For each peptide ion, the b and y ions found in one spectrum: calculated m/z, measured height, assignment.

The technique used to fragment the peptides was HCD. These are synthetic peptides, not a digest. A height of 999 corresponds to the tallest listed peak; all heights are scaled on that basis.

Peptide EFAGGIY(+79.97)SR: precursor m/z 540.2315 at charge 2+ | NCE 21
  175.119|30 y1
  262.151|120 y2
  277.118|340 b2
  309.636|20 y4++
  338.147|90 y5++
  348.155|150 b3
  366.657|350 y6++
  402.176|789 y7++
  405.177|40 b4
  462.198|30 b5
  475.710|110 y8++
  505.181|989 y3
  575.282|60 b6
  618.265|300 y4
  675.286|559 y5
  732.308|999 y6
  803.345|729 y7
  818.312|50 b7

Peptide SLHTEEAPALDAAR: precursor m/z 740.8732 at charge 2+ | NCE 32
  175.119|110 y1
  201.123|20 b2
  246.156|20 y2
  317.193|350 y3
  338.182|569 b3
  432.220|50 y4
  439.230|190 b4
  545.304|20 y5
  568.273|100 b5
  616.341|20 y6
  640.815|729 y12++
  697.315|150 b6
  713.394|649 y7
  768.352|160 b7
  784.431|420 y8
  913.474|370 y9
  1042.516|579 y10
  1143.564|999 y11
  1280.623|50 y12

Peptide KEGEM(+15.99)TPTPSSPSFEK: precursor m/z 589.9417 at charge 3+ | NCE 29
  147.113|40 y1
  258.145|30 b2
  276.155|20 y2
  296.126|50 b5++
  304.158|40 y5++
  346.650|60 b6++
  391.190|20 y7++
  395.176|20 b7++
  439.716|769 y8++
  444.209|40 b4
  445.700|130 b8++
  510.256|30 y4
  538.767|40 y10++
  591.244|90 b5
  607.309|220 y5
  692.292|420 b6
  694.341|180 y6
  781.373|240 y7
  789.345|10 b7
  878.425|999 y8
  890.392|280 b8
  979.473|50 y9
  1076.526|60 y10

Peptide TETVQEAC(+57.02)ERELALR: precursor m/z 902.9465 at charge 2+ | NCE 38
  175.119|999 y1
  231.098|899 b2
  288.203|100 y2
  332.145|629 b3
  359.240|140 y3
  431.214|80 b4
  472.324|310 y4
  523.774|30 y8++
  559.293|400 y9++
  601.367|180 y5
  623.814|30 y10++
  687.843|70 y11++
  688.315|30 b6
  737.378|90 y12++
  757.468|40 y6
  759.352|30 b7
  787.901|320 y13++
  852.423|70 y14++
  1204.526|60 b10
  1333.569|70 b11
  1517.690|30 b13

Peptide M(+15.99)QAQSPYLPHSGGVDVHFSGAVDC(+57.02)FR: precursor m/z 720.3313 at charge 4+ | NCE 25
  276.101|466 b2
  347.138|333 b3
  475.197|133 b4
  562.229|67 b5
  598.269|133 y10++
  607.618|133 b17+++
  647.803|932 y11++
  648.632|466 y18+++
  686.327|133 y19+++
  773.032|666 y21+++
  792.859|266 b15++
  802.043|533 y22+++
  824.372|133 y7
  842.393|67 b16++
  844.729|333 y23+++
  855.389|200 y16++
  868.408|999 y24+++
  911.404|266 y8
  935.429|133 b8
  972.445|666 y18++
  1058.472|266 y9

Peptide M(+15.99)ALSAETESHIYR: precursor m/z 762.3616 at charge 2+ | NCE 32
  175.119|100 y1
  219.080|709 b2
  332.164|599 b3
  338.182|180 y2
  419.196|70 b4
  451.266|90 y3
  453.227|30 y7++
  490.233|20 b5
  517.749|10 y8++
  553.267|50 y9++
  588.325|90 y4
  596.783|80 y10++
  619.276|10 b6
  653.325|70 y11++
  675.357|240 y5
  688.844|20 y12++
  804.400|160 y6
  905.448|380 y7
  1034.490|400 y8
  1105.527|420 y9
  1192.559|999 y10
  1305.643|280 y11
  1376.680|50 y12

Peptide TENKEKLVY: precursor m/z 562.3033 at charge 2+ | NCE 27
  182.081|380 y1
  231.098|500 b2
  281.150|310 y2
  345.140|50 b3
  365.690|30 b6++
  394.234|20 y3
  422.232|200 b7++
  447.258|330 y7++
  471.766|999 b8++
  473.235|40 b4
  511.779|70 y8++
  522.329|50 y4
  602.278|100 b5
  651.371|100 y5
  730.373|140 b6
  779.466|80 y6
  843.457|320 b7
  893.509|230 y7
  942.525|180 b8

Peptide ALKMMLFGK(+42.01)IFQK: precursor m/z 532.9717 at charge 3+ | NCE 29
  147.113|270 y1
  313.223|70 b3
  381.729|80 y6++
  422.240|350 y3
  455.263|230 y7++
  535.324|320 y4
  575.304|440 b5
  688.388|689 b6
  705.429|210 y5
  706.893|280 y11++
  762.451|999 y6
  763.435|120 y12++
  835.457|90 b7
  909.519|549 y7

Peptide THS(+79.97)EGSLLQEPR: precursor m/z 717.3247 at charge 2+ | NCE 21
  175.119|30 y1
  239.114|999 b2
  272.172|579 y2
  401.214|290 y3
  406.112|130 b3
  529.273|340 y4
  535.155|170 b4
  592.176|90 b5
  642.357|300 y5
  666.801|360 y11++
  679.208|80 b6
  755.441|180 y6
  792.292|150 b7
  842.473|100 y7
  899.495|370 y8
  905.376|210 b8
  1028.537|250 y9
  1033.435|240 b9
  1162.478|460 b10
  1195.535|899 y10

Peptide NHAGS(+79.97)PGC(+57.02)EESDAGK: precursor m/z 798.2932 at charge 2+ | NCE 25
  147.113|80 y1
  204.134|140 y2
  252.109|709 b2
  275.171|210 y3
  323.146|300 b3
  380.168|80 b4
  390.198|50 y4
  477.230|180 y5
  547.166|160 b5
  606.273|70 y6
  735.316|90 y7
  741.272|420 y14++
  990.314|50 b9
  1049.420|999 y10
  1119.356|80 b10
  1216.419|50 y11
  1273.440|270 y12
  1321.415|130 b12
  1344.477|370 y13
  1392.452|70 b13